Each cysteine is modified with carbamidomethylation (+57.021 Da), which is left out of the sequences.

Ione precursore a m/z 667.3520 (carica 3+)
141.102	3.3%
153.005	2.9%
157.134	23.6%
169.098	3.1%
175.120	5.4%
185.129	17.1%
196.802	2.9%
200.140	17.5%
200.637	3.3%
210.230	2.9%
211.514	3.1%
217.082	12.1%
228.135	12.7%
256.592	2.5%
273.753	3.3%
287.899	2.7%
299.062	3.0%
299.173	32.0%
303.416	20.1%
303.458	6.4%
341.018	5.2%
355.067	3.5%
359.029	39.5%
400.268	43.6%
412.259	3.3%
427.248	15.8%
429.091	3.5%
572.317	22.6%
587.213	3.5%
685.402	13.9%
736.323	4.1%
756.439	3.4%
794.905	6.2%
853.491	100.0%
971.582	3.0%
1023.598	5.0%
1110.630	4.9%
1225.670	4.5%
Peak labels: 141.102 is internal PA-CO | 157.134 is a(2) | 169.098 is internal PA | 175.120 is y(1) | 185.129 is b(2) | 200.140 is internal LN-CO | 200.637 is y(3)^2+ | 217.082 is internal SE | 228.135 is internal LN | 299.173 is b(3) | 400.268 is y(3) | 412.259 is b(4) | 427.248 is y(8)^2+ | 572.317 is y(5) | 685.402 is y(6) | 756.439 is y(7) | 794.905 is y(15)^2+ | 853.491 is y(8) | 1023.598 is y(10) | 1110.630 is y(11)
Top candidate: ALNISEFDSGLPAIGDPKR (confidence 99%)
Modifications: none; Chemical formula: C88H142N24O29; Monoisotopic mass: 1999.0375 Da; Matched intensity: 75%; Measured neutral mass: 1999.034 Da; Stretches of unproven order: A1-L2, S5-D8, G10-L11, G15-D16, P17-K18

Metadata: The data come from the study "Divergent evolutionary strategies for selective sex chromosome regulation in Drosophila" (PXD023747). Origin (species): Drosophila virilis. FLAG pull-down; on-bead trypsin digestion, reduction, alkylation, desalting; Ultimate 3000 nanoLC, 15 cm ReproSil C18-AQ column, 50-min acetonitrile gradient; Q Exactive HF, data-dependent top-10 acquisition, label-free. Experimental condition: treatment: FLAG pull-down of MSL2vir-FLAG; extract: anti-FLAG affinity purification, on-bead tryptic digest. Protein digestion was performed with trypsin. Data were collected with HCD fragmentation on Q Exactive HF.